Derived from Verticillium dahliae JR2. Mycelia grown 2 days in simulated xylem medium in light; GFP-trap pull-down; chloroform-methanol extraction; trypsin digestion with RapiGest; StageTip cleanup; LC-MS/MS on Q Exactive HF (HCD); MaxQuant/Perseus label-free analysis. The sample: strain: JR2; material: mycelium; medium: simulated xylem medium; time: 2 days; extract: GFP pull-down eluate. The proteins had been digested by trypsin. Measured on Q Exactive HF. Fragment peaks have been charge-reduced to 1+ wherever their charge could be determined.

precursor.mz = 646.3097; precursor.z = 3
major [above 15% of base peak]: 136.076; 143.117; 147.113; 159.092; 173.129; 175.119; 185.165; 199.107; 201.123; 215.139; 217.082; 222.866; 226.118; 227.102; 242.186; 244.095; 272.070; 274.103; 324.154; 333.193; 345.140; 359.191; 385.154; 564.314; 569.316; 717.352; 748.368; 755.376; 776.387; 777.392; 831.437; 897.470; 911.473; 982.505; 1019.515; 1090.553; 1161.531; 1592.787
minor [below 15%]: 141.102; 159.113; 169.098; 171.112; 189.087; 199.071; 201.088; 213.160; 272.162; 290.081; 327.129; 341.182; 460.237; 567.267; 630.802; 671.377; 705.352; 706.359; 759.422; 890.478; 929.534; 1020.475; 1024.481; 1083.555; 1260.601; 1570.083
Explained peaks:
1592.787 y14
244.095 b3
159.092 imm(W)
333.193 y2
147.113 y1
755.376 y6
911.473 y8
345.140 b4
982.505 y9
274.103 int GDT
748.368 y13²⁺
569.316 y4
324.154 int PPE
327.129 b4-H2O
1083.555 y10
Putative IDs: {"AGDTPPEWTAGVADHVWK": "99%"}
Chemical formula: C88H125N23O27 | Intensity explained: 35% | Bonds covered: 10 of 17 | Neutral mass: 1935.907 Da